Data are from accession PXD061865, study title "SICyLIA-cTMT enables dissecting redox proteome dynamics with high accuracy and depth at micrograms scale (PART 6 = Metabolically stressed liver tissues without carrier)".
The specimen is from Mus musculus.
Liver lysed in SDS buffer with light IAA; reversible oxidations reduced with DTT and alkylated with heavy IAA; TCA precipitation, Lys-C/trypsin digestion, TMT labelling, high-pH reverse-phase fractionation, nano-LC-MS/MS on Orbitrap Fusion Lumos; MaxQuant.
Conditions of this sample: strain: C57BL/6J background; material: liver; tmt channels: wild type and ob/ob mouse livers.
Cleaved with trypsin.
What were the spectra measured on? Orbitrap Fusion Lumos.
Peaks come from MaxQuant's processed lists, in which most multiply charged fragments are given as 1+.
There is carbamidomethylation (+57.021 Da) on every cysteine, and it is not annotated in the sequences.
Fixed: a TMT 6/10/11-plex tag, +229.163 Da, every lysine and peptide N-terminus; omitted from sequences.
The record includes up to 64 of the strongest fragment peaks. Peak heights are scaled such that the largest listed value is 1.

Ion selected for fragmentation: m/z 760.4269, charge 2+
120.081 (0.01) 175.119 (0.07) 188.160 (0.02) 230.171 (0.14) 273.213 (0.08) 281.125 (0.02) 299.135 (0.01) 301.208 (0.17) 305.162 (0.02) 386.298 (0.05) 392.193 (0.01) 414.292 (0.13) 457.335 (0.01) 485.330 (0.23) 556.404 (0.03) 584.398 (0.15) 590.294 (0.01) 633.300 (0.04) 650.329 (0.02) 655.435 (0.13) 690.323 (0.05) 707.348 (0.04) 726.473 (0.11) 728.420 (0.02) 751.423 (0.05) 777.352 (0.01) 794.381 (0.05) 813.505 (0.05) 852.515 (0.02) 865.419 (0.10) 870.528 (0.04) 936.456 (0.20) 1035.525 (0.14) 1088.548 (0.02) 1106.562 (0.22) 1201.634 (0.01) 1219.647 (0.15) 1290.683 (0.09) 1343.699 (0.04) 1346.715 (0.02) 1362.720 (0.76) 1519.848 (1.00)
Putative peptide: ALAVAASGPGSSFR
Estimated probability: 0.99
Mods: only the fixed ones
Calculated monoisotopic mass: 1518.8357 Da
Precursor mass error: +2.3 ppm
Share of listed intensity explained: 79%
Backbone bonds with an ion: 9 of 13
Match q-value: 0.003
Species: Mus musculus
Termini: one end was not made by the enzyme
Order not shown by the fragments: P9-F13
Identified fragments: 175.119 is y1, 650.329 is y6, 707.348 is y7, 794.381 is y8, 865.419 is y9, 936.456 is y10, 1035.525 is y11, 1106.562 is y12, 1219.647 is y13, 301.208 is b1, 414.292 is b2, 485.330 is b3, 584.398 is b4, 655.435 is b5, 726.473 is b6, 813.505 is b7, 870.528 is b8, 305.162 is y2-NH3, 392.193 is y3-NH3, 633.300 is y6-NH3, 690.323 is y7-NH3, 777.352 is y8-NH3, 1088.548 is y12-H2O, 1201.634 is y13-H2O, 852.515 is b8-H2O, 273.213 is a1, 386.298 is a2, 457.335 is a3, 556.404 is a4, 751.423 is p-H2O++, 1519.848 is p, 299.135 is int SGPG, 120.081 is imm(F), 230.171 is tag ion